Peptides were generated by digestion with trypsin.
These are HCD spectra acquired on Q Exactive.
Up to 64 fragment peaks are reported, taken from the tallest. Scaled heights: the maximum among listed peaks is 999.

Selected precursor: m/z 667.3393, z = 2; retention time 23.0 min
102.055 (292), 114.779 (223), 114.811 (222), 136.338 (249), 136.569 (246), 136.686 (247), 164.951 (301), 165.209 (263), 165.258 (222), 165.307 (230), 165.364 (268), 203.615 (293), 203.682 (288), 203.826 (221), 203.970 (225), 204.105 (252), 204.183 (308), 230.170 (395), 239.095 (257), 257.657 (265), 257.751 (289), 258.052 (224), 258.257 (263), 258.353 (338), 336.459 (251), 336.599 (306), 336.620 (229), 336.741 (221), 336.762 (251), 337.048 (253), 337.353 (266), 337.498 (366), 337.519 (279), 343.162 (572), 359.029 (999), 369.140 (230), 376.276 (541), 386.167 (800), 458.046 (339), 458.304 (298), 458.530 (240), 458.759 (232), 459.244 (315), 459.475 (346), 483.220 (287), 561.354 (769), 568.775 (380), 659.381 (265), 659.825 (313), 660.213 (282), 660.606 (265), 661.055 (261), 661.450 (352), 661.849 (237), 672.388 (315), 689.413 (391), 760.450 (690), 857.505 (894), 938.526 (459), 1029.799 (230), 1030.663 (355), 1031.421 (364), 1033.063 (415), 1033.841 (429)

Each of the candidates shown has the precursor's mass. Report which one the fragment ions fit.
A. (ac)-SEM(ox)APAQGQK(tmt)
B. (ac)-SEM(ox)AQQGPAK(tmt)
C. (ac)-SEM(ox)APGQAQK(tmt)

The peptide is (ac)-SEM(ox)APAQGQK(tmt) (A). How many b and y ions does each candidate match? 5 for A, 2 for B and 3 for C.

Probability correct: 90%
Fragment assignments: 102.055 is a1, 230.170 is tag ion, 376.276 is y1, 561.354 is y3, 672.388 is y4-NH3, 689.413 is y4, 760.450 is y5, 857.505 is y6